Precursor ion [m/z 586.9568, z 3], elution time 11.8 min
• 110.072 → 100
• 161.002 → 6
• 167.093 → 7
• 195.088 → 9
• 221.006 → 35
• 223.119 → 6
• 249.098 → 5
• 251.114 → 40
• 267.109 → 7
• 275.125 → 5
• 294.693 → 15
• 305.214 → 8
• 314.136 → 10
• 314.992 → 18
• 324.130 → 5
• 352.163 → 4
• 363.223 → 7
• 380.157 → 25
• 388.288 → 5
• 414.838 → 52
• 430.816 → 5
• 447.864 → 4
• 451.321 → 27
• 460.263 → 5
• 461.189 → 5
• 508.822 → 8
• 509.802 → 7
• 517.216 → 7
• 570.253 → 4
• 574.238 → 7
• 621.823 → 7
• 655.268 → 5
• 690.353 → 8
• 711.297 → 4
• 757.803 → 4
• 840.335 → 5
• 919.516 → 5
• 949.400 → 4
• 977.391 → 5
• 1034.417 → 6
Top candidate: (ac)-AHEHGHEHGHHK(tmtpro)
Confidence: 0.99
Monoisotopic mass: 1757.8419 Da
Mass error: +3.8 ppm
Cleavages seen: 10 of 11
Protein: NADH dehydrogenase [ubiquinone] 1 beta subcomplex subunit 3 (NDUFB3, O43676)
Location: 2-13
Species: Homo sapiens
Neutral mass: 1757.849 Da
Peak annotations:
- immonium H, 110.072
- HG-CO internal, 167.093
- HG internal, 195.088
- a(2), 223.119
- HE-H2O internal, 249.098
- b(2), 251.114
- HE internal, 267.109
- HH internal, 275.125
- y(2)(2+), 294.693
- cleaved tag, 305.214
- EHG internal, 324.130
- a(3), 352.163
- y(3)(2+), 363.223
- b(3), 380.157
- y(1), 451.321
- y(5)(2+), 460.263
- HEHG internal, 461.189
- b(4), 517.216
- b(5), 574.238
- y(8)(2+), 621.823
- y(9)(2+), 690.353
- b(6), 711.297
- b(7), 840.335
- y(5), 919.516
- a(8), 949.400
- b(8), 977.391
- b(9), 1034.417

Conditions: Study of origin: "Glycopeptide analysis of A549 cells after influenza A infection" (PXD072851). Cells lysed in strong lysis buffer, trypsin digestion, TMT labelling, glycopeptide enrichment with phenylboronic acid beads (glyco proteome), off-line pre-fractionation, nano-LC-MS/MS on Orbitrap (Q Exactive Plus / Exploris 480). The sample: organism: Homo sapiens; influenza A virus; strain: A549; material: cells; fraction: F14. The proteins were cleaved with trypsin. Ions fragmented via HCD.